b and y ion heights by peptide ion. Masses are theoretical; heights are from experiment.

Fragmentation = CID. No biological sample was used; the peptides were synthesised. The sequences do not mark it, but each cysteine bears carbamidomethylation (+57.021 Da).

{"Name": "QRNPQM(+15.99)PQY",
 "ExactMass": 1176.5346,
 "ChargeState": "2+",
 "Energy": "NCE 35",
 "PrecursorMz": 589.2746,
 "mass_to_charge": [285.1670, 310.1397, 399.2099, 407.1925, 434.7083, 498.7376, 554.2279, 624.3212, 771.3566, 779.3392, 893.3822],
 "ab": [10, 1, 8, 100, 3, 38, 14, 12, 90, 10, 16],
 "ann": ["b2+", "y2+", "b3+", "y3+", "b7++", "b8++", "y4+", "b5+", "b6+", "y6+", "y7+"]}

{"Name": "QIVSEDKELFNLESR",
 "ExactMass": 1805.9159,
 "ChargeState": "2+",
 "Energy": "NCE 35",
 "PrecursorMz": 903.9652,
 "mass_to_charge": [262.1510, 391.1936, 504.2776, 568.3090, 618.3206, 625.8224, 672.3199, 733.8597, 765.3890, 783.3939, 839.9360, 878.4730, 1007.5156, 1042.5415, 1135.6106, 1250.6376, 1379.6802, 1466.7122, 1545.7795, 1565.7805],
 "ab": [18, 18, 18, 27, 55, 18, 18, 55, 82, 100, 9, 91, 100, 18, 91, 55, 18, 55, 9, 27],
 "ann": ["y2+", "y3+", "y4+", "y9++", "y5+", "y10++", "b6+", "y12++", "y6+", "y13++", "y14++", "y7+", "y8+", "b9+", "y9+", "y10+", "y11+", "y12+", "b13+", "y13+"]}

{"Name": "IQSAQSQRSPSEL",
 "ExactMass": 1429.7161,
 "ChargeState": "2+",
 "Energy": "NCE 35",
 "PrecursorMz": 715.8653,
 "mass_to_charge": [242.1499, 261.1445, 329.1819, 400.2191, 408.7141, 445.2293, 452.2302, 516.2595, 528.2776, 532.2613, 542.2807, 551.7780, 585.7968, 595.2940, 615.3097, 650.3180, 659.3233, 688.3624, 743.3682, 816.4210, 899.4694, 903.4531, 986.5014, 1031.5116, 1102.5487, 1170.5862, 1189.5808],
 "ab": [10, 1, 6, 4, 2, 25, 3, 3, 8, 27, 5, 5, 16, 10, 8, 100, 22, 25, 5, 11, 37, 24, 48, 15, 9, 8, 44],
 "ann": ["b2+", "y2+", "b3+", "b4+", "y7++", "y4+", "y8++", "y9++", "b5+", "y5+", "b10++", "y10++", "b11++", "y11++", "b6+", "b12++", "y12++", "y6+", "b7+", "y7+", "b8+", "y8+", "b9+", "y9+", "y10+", "b11+", "y11+"]}

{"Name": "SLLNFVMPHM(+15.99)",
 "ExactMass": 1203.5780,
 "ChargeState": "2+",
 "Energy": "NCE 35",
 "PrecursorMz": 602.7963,
 "mass_to_charge": [201.1234, 303.1122, 314.2074, 400.1649, 428.2504, 446.1962, 502.7383, 531.2054, 559.2803, 575.3188, 630.2738, 674.3872, 777.3422, 805.4277, 891.3851, 1004.4692],
 "ab": [5, 19, 6, 89, 5, 2, 24, 100, 4, 26, 45, 50, 18, 33, 22, 9],
 "ann": ["b2+", "y2+", "b3+", "y3+", "b4+", "y7++", "y8++", "y4+", "y9++", "b5+", "y5+", "b6+", "y6+", "b7+", "y7+", "y8+"]}

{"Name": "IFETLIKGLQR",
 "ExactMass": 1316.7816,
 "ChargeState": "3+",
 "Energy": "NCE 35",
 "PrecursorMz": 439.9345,
 "mass_to_charge": [175.1190, 261.1598, 301.1927, 303.1775, 357.7347, 414.2767, 416.2616, 423.2602, 451.7709, 464.8005, 473.2831, 529.3218, 601.3780, 602.8561, 604.3341],
 "ab": [10, 19, 43, 7, 31, 62, 12, 7, 5, 79, 36, 100, 7, 93, 14],
 "ann": ["y1+", "b2+", "y5++", "y2+", "y6++", "y7++", "y3+", "b7++", "b8++", "y8++", "y4+", "y9++", "y5+", "y10++", "b5+"]}

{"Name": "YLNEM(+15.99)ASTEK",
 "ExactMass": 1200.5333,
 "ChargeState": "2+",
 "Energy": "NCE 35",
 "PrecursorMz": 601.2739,
 "mass_to_charge": [276.1554, 277.1547, 377.2031, 391.1976, 463.2002, 464.2351, 520.2402, 535.2722, 667.2756, 682.3076, 738.3127, 811.3502, 825.3447, 925.3931, 926.3924, 1038.4772, 1055.4351],
 "ab": [3, 20, 8, 6, 14, 14, 13, 12, 4, 14, 5, 19, 3, 100, 44, 5, 4],
 "ann": ["y2+", "b2+", "y3+", "b3+", "y8++", "y4+", "b4+", "y5+", "b5+", "y6+", "b6+", "y7+", "b7+", "y8+", "b8+", "y9+", "b9+"]}

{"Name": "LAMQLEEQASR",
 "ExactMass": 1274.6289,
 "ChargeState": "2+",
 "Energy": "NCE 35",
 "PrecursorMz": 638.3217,
 "mass_to_charge": [262.1510, 316.1689, 333.1881, 416.7116, 444.2275, 461.2467, 480.7409, 546.2611, 557.3116, 581.7797, 590.2892, 686.3542, 719.3318, 815.3968, 832.4159, 943.4553, 960.4745, 1014.4924, 1091.5150, 1101.5245, 1162.5521],
 "ab": [16, 3, 20, 2, 19, 19, 9, 100, 28, 9, 33, 13, 74, 11, 60, 15, 28, 18, 11, 7, 2],
 "ann": ["y2+", "b3+", "y3+", "y7++", "b4+", "y4+", "y8++", "y9++", "b5+", "y10++", "y5+", "b6+", "y6+", "b7+", "y7+", "b8+", "y8+", "b9+", "y9+", "b10+", "y10+"]}

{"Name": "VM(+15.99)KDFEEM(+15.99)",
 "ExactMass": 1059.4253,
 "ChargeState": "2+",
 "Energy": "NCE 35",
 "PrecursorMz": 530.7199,
 "mass_to_charge": [166.0532, 247.1111, 295.0958, 375.2061, 383.6756, 407.6680, 424.1384, 448.1969, 481.1857, 490.2330, 571.2068, 637.3014, 686.2338, 766.3440, 814.3287, 895.3866, 961.3641],
 "ab": [58, 25, 19, 9, 3, 2, 6, 14, 24, 46, 9, 20, 17, 38, 100, 54, 20],
 "ann": ["y1+", "b2+", "y2+", "b3+", "b6++", "y6++", "y3+", "b7++", "y7++", "b4+", "y4+", "b5+", "y5+", "b6+", "y6+", "b7+", "y7+"]}

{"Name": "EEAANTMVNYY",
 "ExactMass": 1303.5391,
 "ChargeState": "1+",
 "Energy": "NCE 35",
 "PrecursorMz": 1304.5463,
 "mass_to_charge": [515.2096, 558.2559, 616.2573, 689.2963, 747.2978, 790.3440, 846.3662, 904.3869, 960.4091, 975.4241, 1046.4612, 1123.4724],
 "ab": [1, 3, 3, 4, 7, 5, 21, 7, 17, 5, 7, 100],
 "ann": ["b5+", "y4+", "b6+", "y5+", "b7+", "y6+", "b8+", "y7+", "b9+", "y8+", "y9+", "b10+"]}

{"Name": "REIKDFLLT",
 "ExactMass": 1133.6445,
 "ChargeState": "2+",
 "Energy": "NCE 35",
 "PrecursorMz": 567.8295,
 "mass_to_charge": [233.1496, 286.1510, 395.2163, 399.2350, 425.2577, 451.7584, 489.7790, 493.3021, 508.3004, 527.3300, 642.3569, 789.4254, 902.5094],
 "ab": [21, 6, 6, 50, 6, 44, 6, 12, 100, 41, 41, 12, 41],
 "ann": ["y2+", "b2+", "b6++", "b3+", "y7++", "b7++", "y8++", "y4+", "b8++", "b4+", "b5+", "b6+", "b7+"]}

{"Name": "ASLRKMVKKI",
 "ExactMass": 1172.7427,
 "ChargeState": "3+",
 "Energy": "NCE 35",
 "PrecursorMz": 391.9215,
 "mass_to_charge": [130.6021, 132.1019, 159.0764, 244.1838, 260.1969, 278.6819, 309.7040, 344.2021, 373.7515, 428.2616, 451.8020, 457.7838, 487.3603, 508.3441, 521.8313, 551.8601, 556.3566, 618.4008, 687.3970, 786.4655, 914.5604],
 "ab": [5, 7, 7, 5, 17, 5, 26, 24, 33, 10, 12, 52, 40, 100, 90, 90, 38, 7, 2, 7, 7],
 "ann": ["y2++", "y1+", "b2+", "y4++", "y2+", "b5++", "y5++", "b6++", "y6++", "b4+", "y7++", "b8++", "y4+", "y8++", "b9++", "y9++", "b5+", "y5+", "b6+", "b7+", "b8+"]}

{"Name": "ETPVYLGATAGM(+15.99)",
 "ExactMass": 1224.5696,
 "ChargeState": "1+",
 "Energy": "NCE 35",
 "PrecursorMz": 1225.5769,
 "mass_to_charge": [395.1595, 466.1966, 523.2181, 590.2820, 636.3021, 703.3661, 760.3876, 799.3655, 831.4247, 932.4724, 995.4866, 1003.5095, 1060.5310, 1096.5343],
 "ab": [3, 3, 26, 1, 30, 11, 5, 54, 34, 39, 100, 66, 51, 1],
 "ann": ["y4+", "y5+", "y6+", "b5+", "y7+", "b6+", "b7+", "y8+", "b8+", "b9+", "y10+", "b10+", "b11+", "y11+"]}